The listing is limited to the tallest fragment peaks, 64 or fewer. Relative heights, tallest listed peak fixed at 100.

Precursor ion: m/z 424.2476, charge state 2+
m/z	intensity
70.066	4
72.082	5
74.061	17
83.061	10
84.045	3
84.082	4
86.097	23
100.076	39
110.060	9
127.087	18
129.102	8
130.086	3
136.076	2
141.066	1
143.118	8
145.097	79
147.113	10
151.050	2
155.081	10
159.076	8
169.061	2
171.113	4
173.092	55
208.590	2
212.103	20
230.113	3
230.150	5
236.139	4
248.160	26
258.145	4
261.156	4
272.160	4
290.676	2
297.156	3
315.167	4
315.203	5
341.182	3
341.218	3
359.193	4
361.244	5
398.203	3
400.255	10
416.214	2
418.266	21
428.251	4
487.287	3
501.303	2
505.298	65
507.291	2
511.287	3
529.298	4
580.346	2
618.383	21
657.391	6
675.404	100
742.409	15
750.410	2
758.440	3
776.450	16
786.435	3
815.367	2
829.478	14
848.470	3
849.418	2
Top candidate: ATGLSGLTK (high, 99%)
PTMs: none | Formula: C36H66N10O13 | Monoisotopic mass: 846.4811 Da | Error: -0.5 ppm | Explained intensity: 75% | Residues the ladder does not order: none
Fragment assignments:
mz,ion
675.404,y7+
145.097,a2+
505.298,y5+
173.092,b2+
248.160,y2+
86.097,imm(L/I)
618.383,y6+
418.266,y4+
212.103,b3-H2O+
74.061,imm(T)
776.450,y8+
155.081,b2-H2O+
400.255,y4-H2O+
147.113,y1+
159.076,int. TG
143.118,int. GL-CO
129.102,y1-H2O+
657.391,y7-H2O+
230.150,y2-H2O+
361.244,y3+
315.167,int. GLSG
272.160,int. TGL
359.193,int. TGLS
258.145,int. GLS
171.113,int. GL
84.082,imm(K-NH3)
487.287,y5-H2O+
758.440,y8-H2O+
230.113,b3+
130.086,y1-NH3+
141.066,int. TG-H2O

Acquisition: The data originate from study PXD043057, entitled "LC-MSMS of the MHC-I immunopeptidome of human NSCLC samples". The sample analysed here came from Homo sapiens. Experimental condition: material: lung tumor tissue; clinical group: non-small cell lung carcinoma; extract: MHC class I immunoprecipitation (W6/32), eluted peptides. Take into account that no protease digestion was applied to these peptides. Instrument used: orbitrap.